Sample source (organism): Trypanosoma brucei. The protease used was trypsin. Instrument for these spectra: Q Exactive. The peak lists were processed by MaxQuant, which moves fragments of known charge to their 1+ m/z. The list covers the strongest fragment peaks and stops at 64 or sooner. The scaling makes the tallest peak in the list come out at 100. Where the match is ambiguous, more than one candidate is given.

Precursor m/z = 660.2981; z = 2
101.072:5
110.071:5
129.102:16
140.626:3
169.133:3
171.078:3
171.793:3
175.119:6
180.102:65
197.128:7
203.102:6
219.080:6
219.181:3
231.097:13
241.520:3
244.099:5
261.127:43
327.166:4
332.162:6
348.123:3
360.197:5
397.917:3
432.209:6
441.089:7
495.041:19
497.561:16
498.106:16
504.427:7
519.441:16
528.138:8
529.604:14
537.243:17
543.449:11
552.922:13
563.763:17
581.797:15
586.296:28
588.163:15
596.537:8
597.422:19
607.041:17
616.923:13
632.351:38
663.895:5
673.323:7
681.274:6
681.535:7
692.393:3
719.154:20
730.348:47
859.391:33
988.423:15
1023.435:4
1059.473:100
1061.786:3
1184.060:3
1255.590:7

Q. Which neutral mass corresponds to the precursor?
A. 1318.582 Da, which is the difference m/z − 1.00728 multiplied by 2.

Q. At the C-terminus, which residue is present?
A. R = arginine.

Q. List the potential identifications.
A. LM[Oxidation]AEEGSPEANR
Certainty: confident

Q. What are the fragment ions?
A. 175.119 [y1]; 197.128 [b2-CH4SO]; 261.127 [b2]; 332.162 [b3]; 348.123 [int. M[Oxidation]AE]; 360.197 [y3]; 586.296 [y5]; 673.323 [y6]; 730.348 [y7]; 859.391 [y8]; 988.423 [y9]; 1059.473 [y10]

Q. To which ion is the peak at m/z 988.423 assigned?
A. Ion: y9. m/z: 988.423. Corresponds to the last 9 residues (EEGSPEANR), charge 1+.

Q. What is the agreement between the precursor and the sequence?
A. The error is -0.5 ppm, given a calculated m/z of 660.2984.